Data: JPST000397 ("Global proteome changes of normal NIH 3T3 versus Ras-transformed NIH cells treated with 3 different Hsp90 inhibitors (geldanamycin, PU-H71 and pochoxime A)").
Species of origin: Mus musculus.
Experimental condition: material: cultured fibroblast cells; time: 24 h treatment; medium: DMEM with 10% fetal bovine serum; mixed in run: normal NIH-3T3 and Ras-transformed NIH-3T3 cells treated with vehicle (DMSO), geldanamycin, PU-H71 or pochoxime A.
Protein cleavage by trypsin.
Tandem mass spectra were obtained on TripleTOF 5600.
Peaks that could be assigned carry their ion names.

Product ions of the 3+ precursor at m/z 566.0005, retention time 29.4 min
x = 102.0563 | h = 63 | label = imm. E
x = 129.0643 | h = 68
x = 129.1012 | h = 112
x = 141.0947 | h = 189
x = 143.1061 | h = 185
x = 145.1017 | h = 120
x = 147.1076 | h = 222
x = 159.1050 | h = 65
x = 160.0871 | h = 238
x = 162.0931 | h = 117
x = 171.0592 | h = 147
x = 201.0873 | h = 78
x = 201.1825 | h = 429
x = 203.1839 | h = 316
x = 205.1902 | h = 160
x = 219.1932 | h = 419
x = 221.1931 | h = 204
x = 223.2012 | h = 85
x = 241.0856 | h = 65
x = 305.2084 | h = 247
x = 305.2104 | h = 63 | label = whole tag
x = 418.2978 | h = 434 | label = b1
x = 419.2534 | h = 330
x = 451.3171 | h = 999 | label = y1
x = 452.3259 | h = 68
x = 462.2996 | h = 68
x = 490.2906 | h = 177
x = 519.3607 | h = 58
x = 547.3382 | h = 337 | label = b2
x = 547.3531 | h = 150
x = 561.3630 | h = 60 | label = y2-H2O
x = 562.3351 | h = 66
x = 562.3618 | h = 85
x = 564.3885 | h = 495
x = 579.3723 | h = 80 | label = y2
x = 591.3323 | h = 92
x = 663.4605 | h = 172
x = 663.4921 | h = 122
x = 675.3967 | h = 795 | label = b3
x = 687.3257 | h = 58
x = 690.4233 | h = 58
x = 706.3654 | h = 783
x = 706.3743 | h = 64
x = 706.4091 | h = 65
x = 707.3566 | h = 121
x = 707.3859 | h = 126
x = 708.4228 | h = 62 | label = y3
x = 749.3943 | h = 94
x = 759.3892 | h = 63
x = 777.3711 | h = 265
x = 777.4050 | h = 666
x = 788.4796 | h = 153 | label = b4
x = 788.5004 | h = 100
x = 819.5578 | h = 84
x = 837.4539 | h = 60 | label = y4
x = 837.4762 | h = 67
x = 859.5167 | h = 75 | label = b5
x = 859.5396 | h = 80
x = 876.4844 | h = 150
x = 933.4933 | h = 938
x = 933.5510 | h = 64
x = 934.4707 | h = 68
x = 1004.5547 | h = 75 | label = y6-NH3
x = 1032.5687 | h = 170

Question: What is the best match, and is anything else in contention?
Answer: {"(itraq8)-LEQIAEEQK(itraq8)": 0.90}

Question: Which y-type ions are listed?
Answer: y1, y2, y3 and y4.